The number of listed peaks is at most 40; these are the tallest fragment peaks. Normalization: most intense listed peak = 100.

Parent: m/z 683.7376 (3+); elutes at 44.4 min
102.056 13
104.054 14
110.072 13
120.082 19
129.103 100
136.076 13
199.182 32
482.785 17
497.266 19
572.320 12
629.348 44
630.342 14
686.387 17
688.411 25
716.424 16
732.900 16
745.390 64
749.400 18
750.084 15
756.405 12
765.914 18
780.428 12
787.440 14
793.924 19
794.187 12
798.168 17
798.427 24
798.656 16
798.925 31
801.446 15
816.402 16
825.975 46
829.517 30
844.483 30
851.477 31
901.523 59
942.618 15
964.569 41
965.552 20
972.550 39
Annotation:
ion	m/z
y6	688.411
y8 +GV	844.483
y9 +G	901.523
y10 +A	972.550
b7	780.428
b8 +A	851.477
b9 +L	964.569
b9++	482.785
b16-H2O++	787.440
immonium E	102.056
Peptide: LRPQDLGALLAGGVTELAVR
Estimated probability: 90%
Also possible: none
Molecular formula: C90H157N27O27
Error: +8.2 ppm
Cleavages seen: 7 of 19
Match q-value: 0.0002
Source protein: Molybdopterin molybdenumtransferase (DEACI_1417, A0A8S0W7T0)
Location: 151-170
Protein's organism: Acididesulfobacillus acetoxydans
Precursor neutral mass: 2048.191 Da
Order not shown by the fragments: L1-G7, G13-V14, T15-R20

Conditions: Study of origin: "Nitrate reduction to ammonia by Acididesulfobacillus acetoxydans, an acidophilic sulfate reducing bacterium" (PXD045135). Organism of origin: Acididesulfobacillus acetoxydans. Sample details: strain: DSM 29876; material: cells; medium: anoxic basal medium with glycerol and yeast extract; time: mid-exponential phase; treatment: sulfate as electron acceptor (20 mM sulfate). Digest: trypsin. Fragmentation was carried out by HCD, with Orbitrap Exploris 480 as the instrument.